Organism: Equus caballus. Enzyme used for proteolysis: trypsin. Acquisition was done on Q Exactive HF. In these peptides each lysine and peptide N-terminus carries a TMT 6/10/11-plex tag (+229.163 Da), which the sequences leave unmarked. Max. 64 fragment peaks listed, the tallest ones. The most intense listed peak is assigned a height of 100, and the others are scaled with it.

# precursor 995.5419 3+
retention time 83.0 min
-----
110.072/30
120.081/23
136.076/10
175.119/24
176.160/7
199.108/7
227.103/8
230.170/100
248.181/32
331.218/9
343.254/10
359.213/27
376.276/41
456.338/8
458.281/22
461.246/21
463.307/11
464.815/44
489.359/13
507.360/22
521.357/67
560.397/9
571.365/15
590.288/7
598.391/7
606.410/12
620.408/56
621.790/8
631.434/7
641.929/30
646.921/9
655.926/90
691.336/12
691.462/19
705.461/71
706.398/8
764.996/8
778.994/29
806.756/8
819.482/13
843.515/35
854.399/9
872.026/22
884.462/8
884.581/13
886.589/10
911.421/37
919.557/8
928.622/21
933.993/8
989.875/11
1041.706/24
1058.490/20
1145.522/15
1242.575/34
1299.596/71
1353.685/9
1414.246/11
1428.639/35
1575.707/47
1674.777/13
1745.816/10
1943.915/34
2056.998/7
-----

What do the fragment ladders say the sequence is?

Precursor: m/z 995.5419; charge: 3+; neutral mass: 2983.604 Da.

y fragments, read from the C-terminus, starting with one water and one proton (19.018):
y1 175.119: +156.101 = R
y ion 461.246: +286.127 = a gap, left open
y ion 590.288: +129.042 = E
y ion 691.336: +101.048 = T
y ion 854.399: +163.063 = Y
y ion 911.421: +57.022 = G
y ion 1058.490: +147.069 = F
y ion 1145.522: +87.032 = S
y ion 1242.575: +97.053 = P
y ion 1299.596: +57.021 = G
y ion 1428.639: +129.043 = E
y ion 1575.707: +147.068 = F
y ion 1674.777: +99.070 = V
y ion 1745.816: +71.039 = A
y ion 1943.915: +198.099 = a gap (could be P + T, in either order)
y ion 2056.998: +113.083 = L/I
Gap from the last y ion to MH+: 927.61 = a gap, left open

From a start of one proton (1.007), the b ions read from the N-terminal end:
b1 359.213: +358.206 = E with the terminal +229.16
b2 458.281: +99.068 = V
b3 571.365: +113.084 = L/I
b4 928.622: +357.257 = K(+229.16)
b5 1041.706: +113.084 = L/I

From these steps alone: EVLKL<gap 198.099>AVFEGPSFGYTE<gap 286.127>R. Mass does not tell L from I, so L stands for either.

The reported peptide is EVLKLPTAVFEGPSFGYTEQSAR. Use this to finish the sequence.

198.099: PT, 198.100 by calculation
286.127: QSA, 286.128 by calculation
Its calculated mass is 2983.606 Da, and the precursor gives 2983.604.

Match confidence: 0.99
Marked peaks: 175.12: y1, 461.25: y4, 590.29: y5, 691.34: y6, 854.40: y7, 911.42: y8, 1058.49: y9, 1145.52: y10, 1242.58: y11, 621.79: y11++, 1299.60: y12, 1428.64: y13, 1575.71: y14, 1674.78: y15, 1745.82: y16, 1943.92: y18, 2057.00: y19, 359.21: b1, 458.28: b2, 571.37: b3, 928.62: b4, 464.82: b4++, 1041.71: b5, 521.36: b5++, 620.41: b7++, 655.93: b8++, 705.46: b9++, 778.99: b10++, 843.52: b11++, 872.03: b12++, 646.92: b8-H2O++, 331.22: a1, 989.88: p-NH3+++, 199.11: PT internal, 120.08: imm F, 136.08: imm Y, 230.17: intact tag